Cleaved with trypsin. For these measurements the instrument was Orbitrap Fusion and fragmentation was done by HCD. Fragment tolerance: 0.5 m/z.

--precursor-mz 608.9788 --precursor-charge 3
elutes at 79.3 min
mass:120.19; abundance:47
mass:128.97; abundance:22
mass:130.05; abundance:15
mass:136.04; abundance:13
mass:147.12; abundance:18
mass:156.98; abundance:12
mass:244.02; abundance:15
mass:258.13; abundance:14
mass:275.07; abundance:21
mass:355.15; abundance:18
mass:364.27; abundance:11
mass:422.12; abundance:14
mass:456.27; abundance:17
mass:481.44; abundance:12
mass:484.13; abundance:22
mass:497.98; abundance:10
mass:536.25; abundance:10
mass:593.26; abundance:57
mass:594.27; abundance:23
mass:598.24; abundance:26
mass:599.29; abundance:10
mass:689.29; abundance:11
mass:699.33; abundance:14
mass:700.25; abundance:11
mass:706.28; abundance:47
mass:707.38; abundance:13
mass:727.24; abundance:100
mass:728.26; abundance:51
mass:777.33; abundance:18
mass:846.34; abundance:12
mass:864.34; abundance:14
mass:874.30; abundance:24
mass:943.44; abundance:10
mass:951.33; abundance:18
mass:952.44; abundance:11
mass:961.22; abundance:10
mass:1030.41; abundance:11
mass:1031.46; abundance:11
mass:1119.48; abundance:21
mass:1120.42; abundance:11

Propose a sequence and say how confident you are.
DRLVNEFSSALGNFQK, confident, 99%

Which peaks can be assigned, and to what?
727.24 b_6, 593.26 y_5, 728.26 b_6 13C, 706.28 y_6, 120.19 Imm-F, 598.24 b_5, 874.30 b_7, 594.27 y_5 13C, 128.97 y_1-H2O, 484.13 b_4, 275.07 y_2, 1119.48 b_10, 147.12 y_1, 777.33 y_7, 951.33 y_9, 244.02 a_2, 422.12 y_3, 864.34 y_8, 258.13 y_2-NH3, 707.38 y_6 13C, 481.44 b_8++, 952.44 y_9 13C, 1120.42 b_10 13C, 364.27 b_6++, 689.29 y_6-NH3, 1030.41 b_9-H2O, 599.29 b_5 13C, 536.25 y_4